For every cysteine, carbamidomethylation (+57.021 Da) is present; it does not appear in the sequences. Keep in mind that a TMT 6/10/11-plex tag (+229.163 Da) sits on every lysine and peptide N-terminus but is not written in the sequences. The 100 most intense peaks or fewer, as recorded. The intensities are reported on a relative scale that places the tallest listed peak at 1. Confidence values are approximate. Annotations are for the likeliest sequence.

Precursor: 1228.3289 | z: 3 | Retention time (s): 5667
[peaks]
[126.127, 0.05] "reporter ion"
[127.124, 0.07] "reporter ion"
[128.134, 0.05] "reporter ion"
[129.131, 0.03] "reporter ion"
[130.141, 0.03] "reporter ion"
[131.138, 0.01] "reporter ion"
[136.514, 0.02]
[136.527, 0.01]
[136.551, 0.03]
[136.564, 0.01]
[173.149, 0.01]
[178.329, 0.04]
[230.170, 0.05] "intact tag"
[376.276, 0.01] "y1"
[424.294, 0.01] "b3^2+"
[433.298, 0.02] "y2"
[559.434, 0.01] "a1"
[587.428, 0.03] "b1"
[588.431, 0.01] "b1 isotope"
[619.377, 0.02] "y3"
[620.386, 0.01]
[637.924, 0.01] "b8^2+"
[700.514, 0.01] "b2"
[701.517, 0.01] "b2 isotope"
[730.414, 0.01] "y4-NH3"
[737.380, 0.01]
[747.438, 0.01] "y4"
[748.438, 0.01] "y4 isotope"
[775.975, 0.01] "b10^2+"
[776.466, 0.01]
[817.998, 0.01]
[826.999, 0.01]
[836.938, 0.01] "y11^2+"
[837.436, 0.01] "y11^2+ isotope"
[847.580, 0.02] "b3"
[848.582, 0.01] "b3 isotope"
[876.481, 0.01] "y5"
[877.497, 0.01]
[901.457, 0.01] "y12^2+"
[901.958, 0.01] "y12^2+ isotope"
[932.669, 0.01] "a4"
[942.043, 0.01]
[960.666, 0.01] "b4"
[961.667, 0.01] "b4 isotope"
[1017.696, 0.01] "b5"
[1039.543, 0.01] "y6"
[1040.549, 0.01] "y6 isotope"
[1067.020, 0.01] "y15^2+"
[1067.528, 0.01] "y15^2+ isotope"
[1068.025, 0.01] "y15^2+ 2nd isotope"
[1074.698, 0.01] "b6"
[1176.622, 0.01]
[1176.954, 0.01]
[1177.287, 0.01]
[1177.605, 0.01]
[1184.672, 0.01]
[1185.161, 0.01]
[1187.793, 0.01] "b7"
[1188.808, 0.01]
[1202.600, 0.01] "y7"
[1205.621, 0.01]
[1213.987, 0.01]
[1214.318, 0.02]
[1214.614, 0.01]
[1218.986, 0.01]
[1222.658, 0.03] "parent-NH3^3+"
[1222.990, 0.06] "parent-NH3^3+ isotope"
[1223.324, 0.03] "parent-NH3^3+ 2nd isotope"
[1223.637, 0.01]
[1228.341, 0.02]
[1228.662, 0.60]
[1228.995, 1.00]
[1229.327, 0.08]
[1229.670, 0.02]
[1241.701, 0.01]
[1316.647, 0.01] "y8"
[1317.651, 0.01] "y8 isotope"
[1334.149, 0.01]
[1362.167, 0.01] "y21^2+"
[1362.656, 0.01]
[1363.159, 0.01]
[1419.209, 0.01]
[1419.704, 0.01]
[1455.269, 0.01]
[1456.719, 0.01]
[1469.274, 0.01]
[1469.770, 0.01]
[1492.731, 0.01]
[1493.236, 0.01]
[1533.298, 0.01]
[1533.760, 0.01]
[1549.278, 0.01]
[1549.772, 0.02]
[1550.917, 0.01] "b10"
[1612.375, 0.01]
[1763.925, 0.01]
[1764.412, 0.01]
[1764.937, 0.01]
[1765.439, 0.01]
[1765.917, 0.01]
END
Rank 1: KLFIGGLSFETTEESLRNYYEQWGK (prob. 0.99)
Calculated mass: 3681.9651 Da
Intensity explained: 26%
Taxon: Homo sapiens

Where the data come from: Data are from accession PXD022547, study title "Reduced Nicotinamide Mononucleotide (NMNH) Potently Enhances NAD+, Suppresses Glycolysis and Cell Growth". Taxonomy: Homo sapiens. Recorded for this sample: material: cultured cells. Digestion: trypsin. How were the spectra acquired? On Orbitrap Fusion Lumos, using HCD.